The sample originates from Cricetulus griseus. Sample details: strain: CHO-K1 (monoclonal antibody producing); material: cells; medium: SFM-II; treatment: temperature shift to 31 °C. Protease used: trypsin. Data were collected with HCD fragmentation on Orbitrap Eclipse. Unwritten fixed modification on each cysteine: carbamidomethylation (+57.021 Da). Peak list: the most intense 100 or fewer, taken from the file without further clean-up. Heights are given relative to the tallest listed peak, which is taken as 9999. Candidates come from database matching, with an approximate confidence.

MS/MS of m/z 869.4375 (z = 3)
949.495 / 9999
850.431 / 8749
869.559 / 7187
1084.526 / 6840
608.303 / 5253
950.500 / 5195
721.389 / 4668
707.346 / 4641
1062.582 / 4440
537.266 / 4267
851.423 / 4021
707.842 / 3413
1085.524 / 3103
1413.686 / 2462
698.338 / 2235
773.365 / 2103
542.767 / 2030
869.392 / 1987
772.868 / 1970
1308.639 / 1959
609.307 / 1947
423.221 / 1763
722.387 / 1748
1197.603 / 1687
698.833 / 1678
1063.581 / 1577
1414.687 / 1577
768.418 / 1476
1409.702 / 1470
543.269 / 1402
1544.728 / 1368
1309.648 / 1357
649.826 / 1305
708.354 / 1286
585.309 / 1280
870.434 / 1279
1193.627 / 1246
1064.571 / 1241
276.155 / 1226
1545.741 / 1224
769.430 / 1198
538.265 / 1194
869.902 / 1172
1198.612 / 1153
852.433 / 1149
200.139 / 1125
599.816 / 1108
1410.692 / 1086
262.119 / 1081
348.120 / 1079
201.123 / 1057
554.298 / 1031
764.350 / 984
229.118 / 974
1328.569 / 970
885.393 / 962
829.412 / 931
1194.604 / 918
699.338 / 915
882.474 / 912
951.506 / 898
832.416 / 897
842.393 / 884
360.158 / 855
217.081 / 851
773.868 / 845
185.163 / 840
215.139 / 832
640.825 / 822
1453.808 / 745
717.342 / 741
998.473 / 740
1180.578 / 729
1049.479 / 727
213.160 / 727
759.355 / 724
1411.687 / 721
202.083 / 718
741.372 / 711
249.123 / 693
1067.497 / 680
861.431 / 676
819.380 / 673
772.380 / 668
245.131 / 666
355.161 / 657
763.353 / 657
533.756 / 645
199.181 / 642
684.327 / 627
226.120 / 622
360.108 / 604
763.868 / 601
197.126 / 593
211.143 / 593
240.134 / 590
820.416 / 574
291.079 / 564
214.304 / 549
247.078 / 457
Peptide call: KAPQETLNSDITDMLVELANFEK - 0.99
Modified residues: none | Chemical formula: C113H184N28O40S | Calculated monoisotopic mass: 2605.2945 Da | Share of listed intensity explained: 73% | Bond coverage: 16 of 22 | Organism: Cricetulus griseus | Order not shown by the fragments: K1-A2, P3-E5, T6-L7, S9-D10, E22-K23
Annotated peaks: 185.163: internal LV-CO; 200.139: b2+; 201.123: internal DI-CO; 202.083: internal NS; 213.160: internal LV; 215.139: internal TL; 217.081: internal TD; 226.120: internal PQ; 229.118: internal DI; 245.131: internal ML; 262.119: internal NF; 276.155: y2+; 348.120: internal TDM; 355.161: internal PQE; 360.158: internal DML; 423.221: y3+; 533.756: b10-H2O++; 537.266: y4+; 538.265: y4+ 13C; 542.767: b10++; 543.269: b10++ 13C; 554.298: b5+; 608.303: y5+; 609.307: y5+ 13C; 640.825: b12-H2O++; 649.826: b12++; 698.338: b13-H2O++; 707.346: b13++; 707.842: b13++ 13C; 721.389: y6+; 722.387: y6+ 13C; 763.868: b14-H2O++; 764.350: b14-NH3++; 768.418: b7+; 772.868: b14++; 773.365: b14++ 13C; 773.868: b14++ 13C2; 829.412: b15++; 832.416: y7-H2O+; 850.431: y7+; 882.474: b8+; 949.495: y8+; 950.500: y8+ 13C; 951.506: y8+ 13C2; 1062.582: y9+; 1063.581: y9+ 13C; 1067.497: b10-NH3+; 1084.526: b10+; 1085.524: b10+ 13C; 1180.578: b11-NH3+; 1193.627: y10+; 1197.603: b11+; 1198.612: b11+ 13C; 1308.639: y11+; 1309.648: y11+ 13C; 1409.702: y12+; 1413.686: b13+; 1414.687: b13+ 13C; 1544.728: b14+; 1545.741: b14+ 13C